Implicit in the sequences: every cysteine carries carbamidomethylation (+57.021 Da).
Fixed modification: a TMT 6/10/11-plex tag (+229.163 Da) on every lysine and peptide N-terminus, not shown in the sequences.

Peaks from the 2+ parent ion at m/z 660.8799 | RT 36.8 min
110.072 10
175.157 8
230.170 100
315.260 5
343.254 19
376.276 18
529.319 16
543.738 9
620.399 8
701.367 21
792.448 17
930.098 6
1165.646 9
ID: LADGDLMK
Posterior probability: 0.99
Other possibilities: none
PTMs: only the fixed ones; Monoisotopic mass: 1319.7525 Da; Mass error: -5.5 ppm; Share of listed intensity explained: 83%; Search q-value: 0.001; Protein match: Dehydrogenase/reductase SDR family member 9 (dhrs9, Q6PBR3); Organism: Danio rerio; Neutral mass: 1319.745 Da
Peaks accounted for: 230.170 is intact tag; 315.260 is a(1); 343.254 is b(1); 376.276 is y(1); 529.319 is b(3); 620.399 is y(3); 701.367 is b(5); 792.448 is y(5)

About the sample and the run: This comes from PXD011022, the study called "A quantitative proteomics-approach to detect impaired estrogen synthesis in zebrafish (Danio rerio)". The sample was obtained from Danio rerio. Sample details: material: liver; time: 21 days exposure. Digestion was done with trypsin. MS used: Q Exactive.